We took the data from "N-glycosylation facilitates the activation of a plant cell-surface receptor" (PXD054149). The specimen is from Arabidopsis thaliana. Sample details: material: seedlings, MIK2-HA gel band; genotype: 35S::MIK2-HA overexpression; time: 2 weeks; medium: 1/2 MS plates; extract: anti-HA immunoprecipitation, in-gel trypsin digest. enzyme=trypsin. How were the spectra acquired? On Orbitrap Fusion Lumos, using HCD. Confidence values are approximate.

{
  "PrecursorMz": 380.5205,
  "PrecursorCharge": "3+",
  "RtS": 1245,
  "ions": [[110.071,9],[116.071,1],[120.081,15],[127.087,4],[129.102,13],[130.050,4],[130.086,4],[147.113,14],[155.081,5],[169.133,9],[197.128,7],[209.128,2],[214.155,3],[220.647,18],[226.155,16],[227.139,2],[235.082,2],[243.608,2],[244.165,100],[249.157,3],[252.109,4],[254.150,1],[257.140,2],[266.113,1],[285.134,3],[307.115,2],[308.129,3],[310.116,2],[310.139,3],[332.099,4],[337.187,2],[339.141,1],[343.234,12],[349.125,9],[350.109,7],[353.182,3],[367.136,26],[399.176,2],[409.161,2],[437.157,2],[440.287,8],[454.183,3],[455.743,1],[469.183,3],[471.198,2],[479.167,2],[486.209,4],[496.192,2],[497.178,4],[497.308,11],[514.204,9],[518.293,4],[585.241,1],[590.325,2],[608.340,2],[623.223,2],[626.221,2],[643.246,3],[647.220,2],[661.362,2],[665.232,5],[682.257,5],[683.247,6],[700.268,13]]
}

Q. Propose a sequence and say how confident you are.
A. DNHFEGPVPK
Posterior probability: 99%
Alternatives: n/a

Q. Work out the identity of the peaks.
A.
110.071  immonium H
120.081  immonium F
127.087  internal GP-CO
129.102  y1-H2O
130.086  y1-NH3
147.113  y1
155.081  internal GP
169.133  internal PV-CO
197.128  internal PV
220.647  y4++
226.155  y2-H2O
227.139  y2-NH3
244.165  y2
249.157  y5++
252.109  internal NH
254.150  internal GPV
257.140  internal HF-CO
285.134  internal HF
339.141  a3
343.234  y3
349.125  b3-H2O
350.109  b3-NH3
367.136  b3
399.176  internal NHF
440.287  y4
455.743  y8++
471.198  internal HFEG
486.209  a4
496.192  b4-H2O
497.178  b4-NH3
497.308  y5
514.204  b4
608.340  y6-H2O
626.221  b5-NH3
643.246  b5
682.257  b6-H2O
683.247  b6-NH3
700.268  b6